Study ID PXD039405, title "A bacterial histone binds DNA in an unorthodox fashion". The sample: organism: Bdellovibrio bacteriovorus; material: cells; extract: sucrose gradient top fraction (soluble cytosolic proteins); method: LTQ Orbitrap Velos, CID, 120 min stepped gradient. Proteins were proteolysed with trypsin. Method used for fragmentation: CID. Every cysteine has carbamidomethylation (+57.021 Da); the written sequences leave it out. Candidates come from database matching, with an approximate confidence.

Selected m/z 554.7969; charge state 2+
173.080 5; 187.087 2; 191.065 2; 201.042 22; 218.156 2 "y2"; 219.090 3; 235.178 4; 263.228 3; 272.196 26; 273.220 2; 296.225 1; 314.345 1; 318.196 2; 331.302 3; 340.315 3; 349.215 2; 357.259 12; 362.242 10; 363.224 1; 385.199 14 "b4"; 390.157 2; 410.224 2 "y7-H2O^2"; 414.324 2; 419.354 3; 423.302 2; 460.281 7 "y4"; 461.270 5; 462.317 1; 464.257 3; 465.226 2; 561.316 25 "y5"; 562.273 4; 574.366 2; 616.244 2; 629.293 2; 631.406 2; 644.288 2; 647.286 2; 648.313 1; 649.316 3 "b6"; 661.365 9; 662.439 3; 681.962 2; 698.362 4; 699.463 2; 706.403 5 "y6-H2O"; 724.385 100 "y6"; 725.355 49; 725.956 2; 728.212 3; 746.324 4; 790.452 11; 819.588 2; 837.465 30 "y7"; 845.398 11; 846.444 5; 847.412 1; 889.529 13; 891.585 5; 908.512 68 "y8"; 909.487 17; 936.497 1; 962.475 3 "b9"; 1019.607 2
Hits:
1. AEALYTEIAK, probability 99%
Molecular formula: C50H81N11O17
Precursor error: -1.8 ppm
Explained intensity: 47%
From protein: Tetratricopeptide repeat-like domain-containing protein (B9G79_08960, A0A1Z3N895)
Residues: 231-240
Organism: Bdellovibrio bacteriovorus
Order not fixed by the main ion series: A1-E2, E7-I8